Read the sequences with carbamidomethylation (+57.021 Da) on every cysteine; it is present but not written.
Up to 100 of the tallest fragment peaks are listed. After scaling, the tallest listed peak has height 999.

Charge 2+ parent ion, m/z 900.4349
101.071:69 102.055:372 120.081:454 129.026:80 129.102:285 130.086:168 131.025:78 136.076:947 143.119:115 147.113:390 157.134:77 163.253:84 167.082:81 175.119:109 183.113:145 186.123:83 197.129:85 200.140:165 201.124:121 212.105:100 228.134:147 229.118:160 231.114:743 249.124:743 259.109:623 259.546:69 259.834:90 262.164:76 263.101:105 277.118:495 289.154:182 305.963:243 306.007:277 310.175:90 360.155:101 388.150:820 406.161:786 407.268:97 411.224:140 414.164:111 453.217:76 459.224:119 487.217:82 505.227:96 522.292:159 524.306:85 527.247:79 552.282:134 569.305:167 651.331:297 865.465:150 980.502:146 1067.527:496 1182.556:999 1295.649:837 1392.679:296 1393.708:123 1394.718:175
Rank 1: EFEVLDSDTLEDFIK - near certain, 99%
Mods: none
Precursor mass error: +2.2 ppm
Share of listed intensity explained: 62%
Bond coverage: 11 of 14
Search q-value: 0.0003
From protein: Redox-sensing transcriptional repressor Rex (rex, Q18CR5)
Measured neutral mass: 1798.855 Da
Order taken from the database: E1-F2, T9-L10, F13-I14
Fragment annotation: y_10 at 1182.556; y_11 at 1295.649; b_3-H2O at 388.150; b_3 at 406.161; a_2 at 249.124; b_2-H2O at 259.109; y_9 at 1067.527; b_2 at 277.118; imm. F at 120.081; y_1 at 147.113; a_1 at 102.055; y_5 at 651.331; y_1-H2O at 129.102; y_12 at 1394.718; y_1-NH3 at 130.086; int EV at 229.118; y_4 at 522.292; y_7 at 865.465; y_8 at 980.502; int EV-CO at 201.124; int DF at 263.101; y_3 at 407.268; b_4 at 505.227; b_4-H2O at 487.217

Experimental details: The sample was obtained from Clostridioides difficile 630. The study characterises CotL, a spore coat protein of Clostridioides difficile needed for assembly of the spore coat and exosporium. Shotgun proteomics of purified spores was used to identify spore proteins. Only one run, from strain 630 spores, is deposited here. The sample: strain: 630; material: spores; extract: total spore proteins, urea 8 M. Proteins were subjected to digestion with trypsin. Measured on Q Exactive HF (HCD).